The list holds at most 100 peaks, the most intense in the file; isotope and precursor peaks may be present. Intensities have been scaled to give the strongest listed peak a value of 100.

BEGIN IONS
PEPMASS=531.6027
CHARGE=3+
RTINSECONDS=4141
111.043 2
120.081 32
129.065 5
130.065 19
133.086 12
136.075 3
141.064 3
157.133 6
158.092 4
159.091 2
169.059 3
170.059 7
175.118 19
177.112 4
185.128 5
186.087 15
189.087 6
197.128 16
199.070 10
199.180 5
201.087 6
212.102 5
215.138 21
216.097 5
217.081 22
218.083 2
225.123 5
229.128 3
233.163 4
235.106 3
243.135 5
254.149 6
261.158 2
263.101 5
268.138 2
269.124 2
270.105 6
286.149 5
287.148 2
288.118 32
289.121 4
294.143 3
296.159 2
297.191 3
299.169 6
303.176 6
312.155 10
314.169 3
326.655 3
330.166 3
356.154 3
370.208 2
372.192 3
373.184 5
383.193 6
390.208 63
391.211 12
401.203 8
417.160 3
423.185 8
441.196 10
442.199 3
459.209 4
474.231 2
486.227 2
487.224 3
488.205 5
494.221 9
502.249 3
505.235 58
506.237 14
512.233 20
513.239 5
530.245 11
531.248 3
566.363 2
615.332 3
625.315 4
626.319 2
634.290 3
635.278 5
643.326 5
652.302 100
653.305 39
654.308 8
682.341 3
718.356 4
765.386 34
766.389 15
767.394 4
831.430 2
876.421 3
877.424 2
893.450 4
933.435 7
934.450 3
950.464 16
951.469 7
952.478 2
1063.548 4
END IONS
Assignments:
y(1) 175.118
y(2) 303.176
y(3) 390.208
y(4) 505.235
y(5) 652.302
y(5)(2+) 326.655
y(6) 765.386
y(6)(2+) 383.193
y(7) 893.450
y(8) 950.464
y(9) 1063.548
b(2) 243.135
b(3) 330.166
b(4) 459.209
b(6) 643.326
y(1)-NH3 158.092
y(2)-NH3 286.149
y(3)-NH3 373.184
y(4)-H2O 487.224
y(4)-NH3 488.205
y(5)-H2O 634.290
y(5)-NH3 635.278
y(7)-NH3 876.421
y(8)-NH3 933.435
b(2)-H2O 225.123
b(3)-H2O 312.155
b(4)-H2O 441.196
b(5)-H2O 512.233
b(6)-H2O 625.315
b(7)-H2O 682.341
a(2) 215.138
a(6) 615.332
internal AL-CO 157.133
internal AL 185.128
internal GQ 186.087
internal SE-CO 189.087
internal SE-H2O 199.070
internal EA 201.087
internal SQ 216.097
internal SE 217.081
internal IF-CO 233.163
internal FD-CO 235.106
internal IF 261.158
internal FD 263.101
internal SEA-H2O 270.105
internal SEA 288.118
internal EAL-H2O 296.159
internal LGQ 299.169
internal EAL 314.169
internal ALGQ 370.208
internal LSEA 401.203
imm(F) 120.081
internal SE 13C 218.083
internal SEA 13C 289.121
y(3) 13C 391.211
b(4)-H2O 13C 442.199
y(4) 13C 506.237
b(5)-H2O 13C 513.239
b(6)-H2O 13C 626.319
y(5) 13C 653.305
y(5) 13C2 654.308
y(6) 13C 766.389
y(6) 13C2 767.394
y(7)-NH3 13C 877.424
y(8) 13C 951.469
y(8) 13C2 952.478
Proposed sequence: ELSEALGQIFDSQR (99%)
Modified residues: none
Intensity explained: 82%
Bonds covered: 12 of 13
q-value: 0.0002
Organism: Homo sapiens

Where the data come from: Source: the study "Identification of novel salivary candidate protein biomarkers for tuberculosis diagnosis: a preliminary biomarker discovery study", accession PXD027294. Sample species: Homo sapiens. Saliva from people presenting with symptoms suggestive of tuberculosis was profiled by label-free shotgun proteomics to find candidate diagnostic protein biomarkers. Eleven confirmed TB cases were age-matched with eleven patients with other respiratory diseases, and pooled TB and non-TB samples were also run. Protease used: trypsin. Acquired on Q Exactive with HCD.